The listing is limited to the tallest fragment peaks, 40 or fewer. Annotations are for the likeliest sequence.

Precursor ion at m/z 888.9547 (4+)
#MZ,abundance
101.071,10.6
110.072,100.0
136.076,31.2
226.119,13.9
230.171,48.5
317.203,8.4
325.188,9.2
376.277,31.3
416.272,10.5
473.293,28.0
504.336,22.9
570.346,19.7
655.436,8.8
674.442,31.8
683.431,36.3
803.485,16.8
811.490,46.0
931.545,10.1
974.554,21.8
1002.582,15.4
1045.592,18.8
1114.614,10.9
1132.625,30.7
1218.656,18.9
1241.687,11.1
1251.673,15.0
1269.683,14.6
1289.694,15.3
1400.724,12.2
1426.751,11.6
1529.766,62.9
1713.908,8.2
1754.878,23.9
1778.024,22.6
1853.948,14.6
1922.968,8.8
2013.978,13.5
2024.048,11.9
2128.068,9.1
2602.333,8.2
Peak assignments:
  110.072 H immonium
  1529.766 b12
  230.171 intact tag
  811.490 b6
  683.431 b5
  674.442 y4
  376.277 y1
  136.076 Y immonium
  1132.625 b9
  473.293 b3
  1754.878 b14
  504.336 y2
  974.554 b7
  570.346 b4
  1218.656 y9
  1045.592 b8
  803.485 y5
  1002.582 y7
  1289.694 y10
  1251.673 b10-H2O
  1853.948 b15
  1269.683 b10
  226.119 internal PQ
  2013.978 b16
  1400.724 b11
  2024.048 y16
  1426.751 y11
  1241.687 a10
  1114.614 b9-H2O
  101.071 Q immonium
  416.272 b2
  931.545 y6
  325.188 internal PQV
  655.436 a5
  317.203 b1
First choice: [+229.1629]-SVGPLQYASHMEPQVC[+57.0215]LHASEAQEGLQK[+229.1629], probability 99%
Modifications: a TMT 6/10/11-plex tag on the N-terminus, carbamidomethylation on C16 and a TMT 6/10/11-plex tag on K28 | Mass error: -0.3 ppm | Share of listed intensity explained: 93% | Bond coverage: 24 of 27 | Protein match: Vacuolar ATPase assembly protein VMA22 (VMA22, Q96NT0) | Residues the ladder does not order: P13-Q14, S20-E21, G25-L26

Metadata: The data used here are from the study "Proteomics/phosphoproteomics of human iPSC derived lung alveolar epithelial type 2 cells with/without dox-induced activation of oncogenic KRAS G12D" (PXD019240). The biological source of the sample is Homo sapiens. The sample: strain: iPSC line with NKX2-1 GFP and SFTPC tdTomato reporters; material: iPSC-derived alveolar epithelial type 2 cells; genotype: doxycycline-inducible KRAS G12D in AAVS1; extract: whole proteome; tmt mix: doxycycline vs vehicle. The peptides come from proteins digested with trypsin. Spectra from Q Exactive HF-X. The software merged each recognised isotope cluster into one peak at charge 1.